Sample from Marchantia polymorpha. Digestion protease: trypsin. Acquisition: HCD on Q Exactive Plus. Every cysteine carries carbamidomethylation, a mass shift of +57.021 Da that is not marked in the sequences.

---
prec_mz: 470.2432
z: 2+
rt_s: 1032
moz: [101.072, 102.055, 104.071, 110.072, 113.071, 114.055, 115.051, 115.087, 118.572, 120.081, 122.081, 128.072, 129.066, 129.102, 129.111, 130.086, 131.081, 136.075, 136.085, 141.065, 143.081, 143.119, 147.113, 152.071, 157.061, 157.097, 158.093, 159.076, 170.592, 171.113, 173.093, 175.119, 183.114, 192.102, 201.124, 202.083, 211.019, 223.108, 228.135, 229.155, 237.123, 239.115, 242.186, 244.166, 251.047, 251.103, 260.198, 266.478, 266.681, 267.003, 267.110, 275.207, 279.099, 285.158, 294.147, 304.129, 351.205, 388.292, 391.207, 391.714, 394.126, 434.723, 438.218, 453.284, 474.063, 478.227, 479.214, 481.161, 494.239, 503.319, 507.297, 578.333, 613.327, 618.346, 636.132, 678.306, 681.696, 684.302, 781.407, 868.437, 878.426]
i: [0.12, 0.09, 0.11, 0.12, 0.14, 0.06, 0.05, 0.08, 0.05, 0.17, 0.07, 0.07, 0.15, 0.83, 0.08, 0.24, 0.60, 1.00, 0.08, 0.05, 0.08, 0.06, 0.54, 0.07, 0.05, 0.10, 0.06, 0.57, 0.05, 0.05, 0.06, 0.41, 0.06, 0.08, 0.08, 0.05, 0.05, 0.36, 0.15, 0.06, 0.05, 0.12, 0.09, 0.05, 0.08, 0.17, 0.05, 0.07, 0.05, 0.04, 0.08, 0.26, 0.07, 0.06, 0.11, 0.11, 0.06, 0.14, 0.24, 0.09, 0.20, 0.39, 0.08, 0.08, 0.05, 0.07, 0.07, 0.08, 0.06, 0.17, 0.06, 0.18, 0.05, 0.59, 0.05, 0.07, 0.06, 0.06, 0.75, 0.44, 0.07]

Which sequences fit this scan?
ASYDDIKK, 0.99

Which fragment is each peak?
| m/z | ion |
|---|---|
| 136.075 | immonium Y |
| 129.102 | y1-H2O |
| 781.407 | y6 |
| 131.081 | a2 |
| 618.346 | y5 |
| 159.076 | b2 |
| 147.113 | y1 |
| 868.437 | y7 |
| 434.723 | y7++ |
| 223.108 | int(SY-CO) |
| 275.207 | y2 |
| 391.207 | y6++ |
| 130.086 | y1-NH3 |
| 394.126 | int(YDD) |
| 251.103 | int(SY) |
| 503.319 | y4 |
| 388.292 | y3 |
| 304.129 | b3-H2O |
| 294.147 | a3 |
| 242.186 | int(IK) |
| 279.099 | int(YD) |
| 141.065 | b2-H2O |

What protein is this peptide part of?
Glyceraldehyde-3-phosphate dehydrogenase (AXG93_4666s1030, A0A176W3A2), residues 345 to 352; it is shared, with other genes numbering 1.